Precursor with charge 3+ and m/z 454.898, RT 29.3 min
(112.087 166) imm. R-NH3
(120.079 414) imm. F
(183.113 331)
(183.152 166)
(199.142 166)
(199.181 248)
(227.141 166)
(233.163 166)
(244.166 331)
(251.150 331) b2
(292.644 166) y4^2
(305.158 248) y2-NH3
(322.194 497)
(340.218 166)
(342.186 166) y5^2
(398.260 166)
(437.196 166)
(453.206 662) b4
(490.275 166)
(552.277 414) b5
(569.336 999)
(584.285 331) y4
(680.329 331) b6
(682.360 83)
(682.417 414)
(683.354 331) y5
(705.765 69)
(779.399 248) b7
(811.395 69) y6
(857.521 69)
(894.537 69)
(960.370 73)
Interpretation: HLSDVQVFDFR
Estimated probability: 99%
Modifications: none
Molecular formula: C62H91N17O18
Calculated mass: 1361.6728 Da
Share of listed intensity explained: 46%
Bonds covered: 5 of 10
From protein: Acyl-CoA-binding domain-containing protein 4 (LOC101500518, A0A1S2XXT0)
Residues: 51-61
Observed mass: 1361.672 Da

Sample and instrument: Biological source: Cicer arietinum. The protease here was trypsin. The mass spectrometer used for acquisition was TripleTOF 6600.